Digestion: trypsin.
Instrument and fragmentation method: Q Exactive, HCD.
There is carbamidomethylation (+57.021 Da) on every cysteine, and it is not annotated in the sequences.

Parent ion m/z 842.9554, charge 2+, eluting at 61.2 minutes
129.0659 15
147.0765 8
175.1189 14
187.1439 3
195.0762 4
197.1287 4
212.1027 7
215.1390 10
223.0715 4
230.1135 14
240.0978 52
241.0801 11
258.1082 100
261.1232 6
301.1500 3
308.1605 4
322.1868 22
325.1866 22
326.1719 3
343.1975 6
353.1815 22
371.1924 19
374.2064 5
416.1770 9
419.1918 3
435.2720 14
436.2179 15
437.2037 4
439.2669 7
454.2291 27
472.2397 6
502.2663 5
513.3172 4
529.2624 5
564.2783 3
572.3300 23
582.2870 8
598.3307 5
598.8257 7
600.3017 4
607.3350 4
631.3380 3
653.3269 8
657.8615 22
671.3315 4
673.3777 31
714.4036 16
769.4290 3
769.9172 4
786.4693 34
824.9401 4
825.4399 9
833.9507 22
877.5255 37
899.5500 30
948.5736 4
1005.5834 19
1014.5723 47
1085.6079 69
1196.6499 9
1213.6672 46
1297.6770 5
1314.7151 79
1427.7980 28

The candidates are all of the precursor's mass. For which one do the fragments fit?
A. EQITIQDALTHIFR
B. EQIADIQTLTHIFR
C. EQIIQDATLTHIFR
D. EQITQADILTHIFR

D: EQITQADILTHIFR.

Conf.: very high, 99%
Annotation: 175.1189 (y1), 322.1868 (y2), 435.2720 (y3), 572.3300 (y4), 673.3777 (y5), 786.4693 (y6), 899.5500 (y7), 1014.5723 (y8), 1085.6079 (y9), 1213.6672 (y10), 607.3350 (y10(2+)), 1314.7151 (y11), 657.8615 (y11(2+)), 1427.7980 (y12), 714.4036 (y12(2+)), 258.1082 (b2), 371.1924 (b3), 472.2397 (b4), 600.3017 (b5), 671.3315 (b6), 769.4290 (y6-NH3), 1196.6499 (y10-NH3), 598.3307 (y10-H2O(2+)), 598.8257 (y10-NH3(2+)), 769.9172 (y13-NH3(2+)), 240.0978 (b2-H2O), 241.0801 (b2-NH3), 353.1815 (b3-H2O), 454.2291 (b4-H2O), 582.2870 (b5-H2O), 653.3269 (b6-H2O), 230.1135 (a2), 343.1975 (a3), 833.9507 (precursor-H2O(2+)), 187.1439 (internal IT-CO), 197.1287 (internal IT-H2O), 215.1390 (internal IT), 301.1500 (internal TQA), 416.1770 (internal TQAD)